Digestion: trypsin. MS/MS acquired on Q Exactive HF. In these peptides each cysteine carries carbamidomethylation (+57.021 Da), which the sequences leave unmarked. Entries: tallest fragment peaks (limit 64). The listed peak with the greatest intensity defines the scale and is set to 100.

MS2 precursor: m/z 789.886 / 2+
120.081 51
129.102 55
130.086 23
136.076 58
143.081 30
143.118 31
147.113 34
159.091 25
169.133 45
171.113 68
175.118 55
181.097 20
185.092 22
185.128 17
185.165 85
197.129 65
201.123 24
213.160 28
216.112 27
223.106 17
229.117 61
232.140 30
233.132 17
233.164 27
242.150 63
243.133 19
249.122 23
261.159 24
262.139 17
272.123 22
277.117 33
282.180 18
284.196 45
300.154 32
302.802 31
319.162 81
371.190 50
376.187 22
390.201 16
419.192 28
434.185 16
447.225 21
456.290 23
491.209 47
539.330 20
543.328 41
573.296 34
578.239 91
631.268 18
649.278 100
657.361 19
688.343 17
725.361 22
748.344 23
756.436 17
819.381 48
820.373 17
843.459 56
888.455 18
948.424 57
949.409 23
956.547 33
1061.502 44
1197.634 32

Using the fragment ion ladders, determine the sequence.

In neutral form, the 2+ precursor at m/z 789.886 has a mass of 1577.757 Da.

y ions, from the C-terminus, starting at water plus a proton (19.018):
y1 147.113: +128.095 = K
y2 262.139: +115.026 = D
y3 319.162: +57.023 = G
y4 434.185: +115.023 = D
y5 491.209: +57.024 = G
y6 578.239: +87.030 = S
y7 649.278: +71.039 = A
y8 748.344: +99.066 = V
y9 819.381: +71.037 = A
y10 948.424: +129.043 = E
y11 1061.502: +113.078 = L/I
Mass difference, last y ion to MH+: 517.26 = unidentified residues

Start at 1.007 (a proton) and follow the b series from the N-terminus:
b2 143.081: +142.074 = possibly A + A
b3 242.150: +99.069 = V
b4 371.190: +129.040 = E

Given the precursor mass, the b ion at 371.190 and the y ion at 1061.502 break bonds that are 147.08 apart: F

These steps get as far as (142.074 Da)VEFLEAVASGDGDK, leaving the gaps open. Each L may be isoleucine.

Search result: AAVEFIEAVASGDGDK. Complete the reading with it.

142.074 Da is AA, whose residues add up to 142.074.
The peptide's calculated mass is 1577.757 Da.

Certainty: 99%
Annotated peaks:
mz,ion
147.11,y1+
262.14,y2+
319.16,y3+
434.19,y4+
491.21,y5+
578.24,y6+
649.28,y7+
748.34,y8+
819.38,y9+
948.42,y10+
1061.50,y11+
143.08,b2+
242.15,b3+
371.19,b4+
129.10,y1-H2O+
130.09,y1-NH3+
631.27,y7-H2O+
300.15,internal-AVE
376.19,internal-VEF
390.20,internal-EFI
447.23,internal-AVEF
120.08,F immonium